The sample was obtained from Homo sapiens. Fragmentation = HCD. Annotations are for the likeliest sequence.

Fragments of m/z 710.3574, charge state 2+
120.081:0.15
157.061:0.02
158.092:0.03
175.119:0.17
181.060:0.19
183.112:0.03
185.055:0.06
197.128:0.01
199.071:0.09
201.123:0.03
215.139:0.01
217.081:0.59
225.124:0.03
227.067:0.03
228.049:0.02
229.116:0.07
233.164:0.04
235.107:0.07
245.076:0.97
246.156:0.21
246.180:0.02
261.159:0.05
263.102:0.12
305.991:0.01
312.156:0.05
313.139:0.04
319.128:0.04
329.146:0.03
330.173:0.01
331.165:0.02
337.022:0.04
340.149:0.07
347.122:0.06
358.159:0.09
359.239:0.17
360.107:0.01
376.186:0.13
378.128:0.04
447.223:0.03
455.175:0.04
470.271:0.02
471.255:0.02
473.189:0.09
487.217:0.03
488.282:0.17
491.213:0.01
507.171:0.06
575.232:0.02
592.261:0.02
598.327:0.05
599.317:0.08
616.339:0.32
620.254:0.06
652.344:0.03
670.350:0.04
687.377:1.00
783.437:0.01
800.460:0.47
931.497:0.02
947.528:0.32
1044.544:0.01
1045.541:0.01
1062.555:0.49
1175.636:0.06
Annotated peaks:
| m/z | ion |
|---|---|
| 120.081 | imm F |
| 158.092 | y1-NH3 |
| 175.119 | y1 |
| 201.123 | internal ID-CO |
| 217.081 | a2 |
| 227.067 | b2-H2O |
| 229.116 | internal ID |
| 233.164 | internal FL-CO |
| 235.107 | internal DF-CO |
| 245.076 | b2 |
| 246.156 | y2 |
| 261.159 | internal FL |
| 263.102 | internal DF |
| 329.146 | internal AQE |
| 340.149 | b3-H2O |
| 358.159 | b3 |
| 359.239 | y3 |
| 376.186 | internal IDF |
| 447.223 | internal DFLA |
| 455.175 | b4-H2O |
| 470.271 | y4-H2O |
| 471.255 | y4-NH3 |
| 473.189 | b4 |
| 488.282 | y4 |
| 592.261 | a5 |
| 598.327 | y5-H2O |
| 599.317 | y5-NH3 |
| 616.339 | y5 |
| 620.254 | b5 |
| 670.350 | y6-NH3 |
| 687.377 | y6 |
| 783.437 | y7-NH3 |
| 800.460 | y7 |
| 947.528 | y8 |
| 1044.544 | y9-H2O |
| 1045.541 | y9-H2O isotope |
| 1062.555 | y9 |
| 1175.636 | y10 |
Plausible peptides: {"DEIDFLAQELAR": 0.99}
Modifications: none
Formula: C62H98N16O22
Calculated monoisotopic mass: 1418.7042 Da
Error: -2.8 ppm
Organism: Homo sapiens
Measured neutral mass: 1418.700 Da